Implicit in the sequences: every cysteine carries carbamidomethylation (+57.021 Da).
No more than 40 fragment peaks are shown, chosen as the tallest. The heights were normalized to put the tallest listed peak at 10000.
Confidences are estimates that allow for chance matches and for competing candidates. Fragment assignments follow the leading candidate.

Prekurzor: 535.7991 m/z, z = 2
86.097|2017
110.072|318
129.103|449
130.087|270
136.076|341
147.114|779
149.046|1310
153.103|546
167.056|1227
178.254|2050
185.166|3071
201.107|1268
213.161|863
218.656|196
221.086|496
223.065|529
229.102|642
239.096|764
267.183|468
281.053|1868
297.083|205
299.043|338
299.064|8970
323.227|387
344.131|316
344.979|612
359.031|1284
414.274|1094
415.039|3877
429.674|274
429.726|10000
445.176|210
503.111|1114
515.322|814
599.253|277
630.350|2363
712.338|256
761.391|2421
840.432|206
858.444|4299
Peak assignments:
- 86.097: immonium L/I
- 129.103: y(1)-H2O
- 130.087: y(1)-NH3
- 147.114: y(1)
- 185.166: a(2)
- 201.107: int(PM-CO)
- 213.161: b(2)
- 229.102: int(PM)
- 344.131: int(PMD)
- 414.274: y(4)
- 429.726: y(8)(2+)
- 445.176: int(PMDT)
- 515.322: y(5)
- 599.253: int(PMDTPG)
- 630.350: y(6)
- 761.391: y(7)
- 840.432: y(8)-H2O
- 858.444: y(8)
Plausible peptides:
1) LVPMDTPGIK - 0.99
Modifications: none
Formula: C48H83N11O14S
Calculated mass: 1069.5842 Da
Protein: Acyl-CoA dehydrogenase family member 10 (ACAD10, Q6JQN1)
Protein positions: 858-867
Organism: Homo sapiens
Observed mass: 1069.584 Da
Stretches of unproven order: L1-V2, P7-I9

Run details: Sample origin: Homo sapiens. Recorded for this sample: material: cell lysate affinity pull-down; extract: anti-HA pull-down. The digest was prepared with trypsin. For these measurements the instrument was Orbitrap Fusion Lumos and fragmentation was done by HCD.